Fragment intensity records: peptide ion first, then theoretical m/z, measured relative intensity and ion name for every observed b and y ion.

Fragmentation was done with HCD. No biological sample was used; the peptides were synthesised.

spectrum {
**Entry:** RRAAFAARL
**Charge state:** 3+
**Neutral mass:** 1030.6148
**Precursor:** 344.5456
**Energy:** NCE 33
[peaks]
132.102  10 = y1
157.108  34 = b2++
192.627  5 = b3++
228.146  7 = b4++
288.203  3 = y2
301.680  17 = b5++
337.198  51 = b6++
359.240  42 = y3
372.717  32 = b7++
430.277  90 = y4
438.264  100 = y8++
577.346  31 = y5
602.352  2 = b5
648.383  11 = y6
673.389  7 = b6
719.420  11 = y7
744.426  5 = b7
}

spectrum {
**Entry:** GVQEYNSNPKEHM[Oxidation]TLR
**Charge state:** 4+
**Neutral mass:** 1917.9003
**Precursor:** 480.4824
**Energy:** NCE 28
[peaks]
157.097  28 = b2
175.119  4 = y1
285.156  6 = b3
414.198  5 = b4
448.223  15 = y11+++
502.577  24 = y12+++
514.271  37 = y8++
545.591  9 = y13+++
571.293  15 = y9++
577.262  17 = b5
582.270  100 = b15+++
588.277  17 = y14+++
614.809  16 = y10++
671.830  27 = y11++
673.345  9 = y5
753.362  18 = y12++
}

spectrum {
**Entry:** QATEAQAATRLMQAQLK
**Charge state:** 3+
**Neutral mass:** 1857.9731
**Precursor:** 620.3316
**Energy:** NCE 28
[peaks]
147.113  37 = y1
200.103  21 = b2
260.197  15 = y2
388.255  5 = y3
544.816  15 = y9++
571.302  12 = b11++
580.334  35 = y10++
615.853  44 = y11++
679.882  82 = y12++
715.401  100 = y13++
779.922  47 = y14++
830.446  87 = y15++
865.965  23 = y16++
}

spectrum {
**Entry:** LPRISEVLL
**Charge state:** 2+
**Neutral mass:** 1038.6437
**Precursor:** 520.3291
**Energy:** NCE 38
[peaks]
132.102  17 = y1
211.144  1 = b2
245.186  13 = y2
348.706  2 = b6++
367.245  3 = b3
480.329  1 = b4
567.361  3 = b5
696.404  100 = b6
795.472  58 = b7
829.514  1 = y7
908.556  11 = b8
926.567  2 = y8
}

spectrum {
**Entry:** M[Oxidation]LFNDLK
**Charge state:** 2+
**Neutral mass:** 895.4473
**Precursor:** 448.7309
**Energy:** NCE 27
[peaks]
147.113  28 = y1
260.197  100 = y2
261.127  28 = b2
318.671  4 = y5++
375.224  9 = y3
408.195  15 = b3
489.267  32 = y4
522.238  2 = b4
636.335  97 = y5
637.265  16 = b5
749.419  18 = y6
750.349  1 = b6
}